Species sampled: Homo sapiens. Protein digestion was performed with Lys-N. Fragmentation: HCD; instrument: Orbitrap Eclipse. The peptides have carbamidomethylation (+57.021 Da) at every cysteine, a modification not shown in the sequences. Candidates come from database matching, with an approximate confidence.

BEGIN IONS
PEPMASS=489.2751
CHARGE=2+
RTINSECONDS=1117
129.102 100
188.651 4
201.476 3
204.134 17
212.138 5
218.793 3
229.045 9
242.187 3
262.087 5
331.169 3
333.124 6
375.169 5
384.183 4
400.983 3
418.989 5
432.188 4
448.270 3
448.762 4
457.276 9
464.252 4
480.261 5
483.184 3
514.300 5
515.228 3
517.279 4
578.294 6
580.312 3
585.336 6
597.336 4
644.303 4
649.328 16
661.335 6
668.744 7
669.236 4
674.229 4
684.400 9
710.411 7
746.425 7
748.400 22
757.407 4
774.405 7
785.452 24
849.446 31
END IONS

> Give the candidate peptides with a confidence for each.
KTVANM[Oxidation]IKG (prob. 99%)

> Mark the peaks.
204.134	y2
464.252	y4
578.294	y5
649.328	y6
748.400	y7
849.446	y8
514.300	b5
661.335	b6
331.169	b6 2+
774.405	b7
585.336	y6-CH4SO
684.400	y7-CH4SO
785.452	y8-CH4SO
212.138	b2-H2O
597.336	b6-CH4SO
644.303	b6-NH3
710.411	b7-CH4SO
746.425	a7
457.276	prec-CH4SO 2+
480.261	prec-H2O 2+
333.124	int. ANM[Oxidation]
375.169	int. NM[Oxidation]I
432.188	int. VANM[Oxidation]

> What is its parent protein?
S-phase kinase-associated protein 1 (SKP1, P63208), residues 121 to 129.

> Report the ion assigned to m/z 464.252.
m/z 464.252 is y4: the last 4 residues (MIKG), charge 1+.